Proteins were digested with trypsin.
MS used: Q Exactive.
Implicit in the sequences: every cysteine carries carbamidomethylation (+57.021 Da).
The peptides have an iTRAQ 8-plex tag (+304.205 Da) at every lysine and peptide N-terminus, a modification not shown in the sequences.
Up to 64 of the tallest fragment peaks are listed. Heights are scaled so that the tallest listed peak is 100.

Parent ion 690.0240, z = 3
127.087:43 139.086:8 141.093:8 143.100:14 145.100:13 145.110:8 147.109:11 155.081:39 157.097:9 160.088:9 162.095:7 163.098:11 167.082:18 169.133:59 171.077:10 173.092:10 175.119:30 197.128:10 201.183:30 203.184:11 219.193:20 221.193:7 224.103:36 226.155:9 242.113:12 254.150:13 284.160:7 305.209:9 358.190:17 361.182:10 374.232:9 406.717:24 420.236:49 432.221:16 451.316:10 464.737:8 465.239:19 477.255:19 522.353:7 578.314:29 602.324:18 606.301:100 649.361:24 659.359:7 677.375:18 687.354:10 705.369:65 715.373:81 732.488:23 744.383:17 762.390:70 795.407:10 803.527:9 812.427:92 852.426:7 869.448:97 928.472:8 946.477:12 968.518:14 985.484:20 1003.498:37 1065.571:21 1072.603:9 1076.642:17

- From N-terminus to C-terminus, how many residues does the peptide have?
  Its length is 19 residues.

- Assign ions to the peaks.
  y(1) at 175.119, y(3) at 361.182, y(4) at 432.221, y(6) at 602.324, y(7) at 715.373, y(7)²⁺ at 358.190, y(8) at 812.427, y(8)²⁺ at 406.717, y(9) at 869.448, y(10) at 968.518, y(11) at 1065.571, b(1) at 420.236, b(3) at 606.301, b(4) at 705.369, b(5) at 762.390, b(7) at 946.477, b(8) at 1003.498, y(9)-NH3 at 852.426, b(4)-H2O at 687.354, b(5)-H2O at 744.383, b(7)-H2O at 928.472, b(8)-H2O at 985.484, a(3) at 578.314, a(4) at 677.375, int GP-CO at 127.087, int GP at 155.081, int VG at 157.097, int PV-CO at 169.133, int P[Oxidation]G at 171.077, int PV at 197.128, int GPS-H2O at 224.103, int GPS at 242.113, int VGP at 254.150, int P[Oxidation]GL at 284.160

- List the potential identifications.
  DGEVGPSGPVGPP[Oxidation]GLAGER, strong

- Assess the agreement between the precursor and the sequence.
  We calculate m/z 690.0253, so the error is -1.8 ppm.